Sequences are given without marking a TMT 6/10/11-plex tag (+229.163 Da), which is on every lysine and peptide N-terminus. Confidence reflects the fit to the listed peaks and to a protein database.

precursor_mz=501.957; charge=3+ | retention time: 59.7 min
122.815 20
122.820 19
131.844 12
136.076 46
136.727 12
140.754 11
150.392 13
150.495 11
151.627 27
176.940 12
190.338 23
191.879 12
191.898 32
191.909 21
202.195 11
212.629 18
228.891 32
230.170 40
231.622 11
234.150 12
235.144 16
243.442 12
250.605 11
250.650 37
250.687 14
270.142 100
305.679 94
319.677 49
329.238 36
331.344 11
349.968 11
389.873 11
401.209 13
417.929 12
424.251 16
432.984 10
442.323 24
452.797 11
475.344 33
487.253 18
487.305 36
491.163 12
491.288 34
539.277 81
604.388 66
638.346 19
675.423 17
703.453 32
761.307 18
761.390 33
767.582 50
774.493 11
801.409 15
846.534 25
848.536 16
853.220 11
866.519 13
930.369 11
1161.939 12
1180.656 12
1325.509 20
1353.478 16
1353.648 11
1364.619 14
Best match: GHDVYVEKV
Estimated confidence: almost certain
PTMs: only the fixed ones
Chemical formula: C63[13C]8H112N14[15N]2O19
Bonds covered: 6 of 8
Protein's organism: Lacticaseibacillus rhamnosus
Measured neutral mass: 1502.849 Da
Order taken from the database: G1-H2, K8-V9
Peak identities: imm. Y (136.08), b2++ (212.63), tag ion (230.17), b3++ (270.14), b4++ (319.68), b5++ (401.21), b2 (424.25), y2 (475.34), b3 (539.28), y3 (604.39), b4 (638.35), y4 (703.45), b5 (801.41), y5 (866.52)

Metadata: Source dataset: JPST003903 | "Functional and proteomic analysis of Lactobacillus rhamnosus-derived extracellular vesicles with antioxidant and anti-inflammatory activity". Source species: Lacticaseibacillus rhamnosus. Recorded for this sample: strain: BS-Pro-8 (KCTC 15876BP); material: bacterial vesicles (extracellular vesicles and cell-derived vesicles, pooled); method: TMT 6-plex, nano-LC C18, Orbitrap Exploris 480; tmt channels: extracellular vesicles and cell-derived vesicles. For digestion, trypsin was used. Tandem mass spectra were obtained by HCD.